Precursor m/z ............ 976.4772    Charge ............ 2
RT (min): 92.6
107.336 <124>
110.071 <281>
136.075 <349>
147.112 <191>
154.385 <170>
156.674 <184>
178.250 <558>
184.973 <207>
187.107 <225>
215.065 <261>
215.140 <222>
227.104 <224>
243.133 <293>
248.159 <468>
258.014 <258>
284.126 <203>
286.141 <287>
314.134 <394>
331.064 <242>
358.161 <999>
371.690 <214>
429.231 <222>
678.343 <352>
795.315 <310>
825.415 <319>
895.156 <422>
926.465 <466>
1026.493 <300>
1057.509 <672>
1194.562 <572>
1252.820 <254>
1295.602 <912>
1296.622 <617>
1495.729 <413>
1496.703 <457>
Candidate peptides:
- LEDVSITHMTFGPEFTK | very strong, 99%
Mods: none | Calculated mass: 1950.9397 Da | Share of listed intensity explained: 56% | Cleavages seen: 11 of 16 | Order not fixed by the main ion series: L1-E2, S5-I6, G12-F15
Fragment ions:
107.336 <124> unassigned
110.071 <281> immonium H
136.075 <349> unassigned
147.112 <191> y1
154.385 <170> unassigned
156.674 <184> unassigned
178.250 <558> unassigned
184.973 <207> unassigned
187.107 <225> int. VS
215.065 <261> unassigned
215.140 <222> a2
227.104 <224> int. PE
243.133 <293> b2
248.159 <468> y2
258.014 <258> unassigned
284.126 <203> int. GPE
286.141 <287> unassigned
314.134 <394> unassigned
331.064 <242> unassigned
358.161 <999> b3
371.690 <214> unassigned
429.231 <222> unassigned
678.343 <352> y6
795.315 <310> unassigned
825.415 <319> y7
895.156 <422> unassigned
926.465 <466> y8
1026.493 <300> b9
1057.509 <672> y9
1194.562 <572> y10
1252.820 <254> unassigned
1295.602 <912> y11
1296.622 <617> unassigned
1495.729 <413> y13
1496.703 <457> unassigned

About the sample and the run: The sample: organism: Saccharomyces cerevisiae. For digestion, trypsin was used. Ions fragmented via HCD.